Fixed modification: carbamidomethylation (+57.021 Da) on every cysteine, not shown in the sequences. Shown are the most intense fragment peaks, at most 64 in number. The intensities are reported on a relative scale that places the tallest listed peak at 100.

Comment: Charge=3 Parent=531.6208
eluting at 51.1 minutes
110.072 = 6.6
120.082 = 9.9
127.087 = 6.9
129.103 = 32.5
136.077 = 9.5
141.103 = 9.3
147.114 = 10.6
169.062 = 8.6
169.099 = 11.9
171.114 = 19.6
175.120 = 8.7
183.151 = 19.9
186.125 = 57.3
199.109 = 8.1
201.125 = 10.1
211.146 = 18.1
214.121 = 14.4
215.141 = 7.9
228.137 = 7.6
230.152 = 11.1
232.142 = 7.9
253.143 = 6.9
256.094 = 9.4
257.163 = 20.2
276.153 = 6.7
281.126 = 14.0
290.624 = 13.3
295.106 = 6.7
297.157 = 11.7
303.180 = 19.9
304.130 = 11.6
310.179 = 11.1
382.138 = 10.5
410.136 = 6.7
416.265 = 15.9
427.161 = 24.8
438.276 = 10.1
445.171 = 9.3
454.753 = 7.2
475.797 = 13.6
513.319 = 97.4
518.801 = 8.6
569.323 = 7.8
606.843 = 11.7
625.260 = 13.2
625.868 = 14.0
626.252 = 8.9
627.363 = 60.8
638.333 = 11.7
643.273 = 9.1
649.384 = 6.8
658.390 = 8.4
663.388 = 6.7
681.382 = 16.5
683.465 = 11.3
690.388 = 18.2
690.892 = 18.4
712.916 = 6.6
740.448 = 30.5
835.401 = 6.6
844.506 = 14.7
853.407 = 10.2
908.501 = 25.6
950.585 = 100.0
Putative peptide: EGSGNPTPLINPLAGR
Match confidence: firm, 99%
Modifications: none; Elemental formula: C68H113N21O23; Theoretical neutral mass: 1591.8318 Da; Explained intensity: 53%; Cleavages seen: 9 of 15; Protein match: CCR4-NOT transcription complex subunit 2 (CNOT2, Q9NZN8); Species: Homo sapiens
Peak assignments:
| m/z | ion |
|---|---|
| 169.062 | b2-H2O |
| 171.114 | int(PT-CO) |
| 175.120 | y1 |
| 183.151 | int(PL-CO) |
| 199.109 | int(PT) |
| 211.146 | int(PL) |
| 228.137 | int(IN) |
| 232.142 | y2 |
| 256.094 | b3-H2O |
| 257.163 | y5^2 |
| 303.180 | y3 |
| 416.265 | y4 |
| 427.161 | b5-H2O |
| 438.276 | int(PLIN) |
| 445.171 | b5 |
| 475.797 | y9^2 |
| 513.319 | y5 |
| 625.260 | b7-H2O |
| 626.252 | b7-NH3 |
| 627.363 | y6 |
| 643.273 | b7 |
| 740.448 | y7 |
| 835.401 | b9-H2O |
| 853.407 | b9 |
| 950.585 | y9 |

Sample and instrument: The sample was sourced from Homo sapiens. Enzyme: trypsin. Fragmentation by HCD.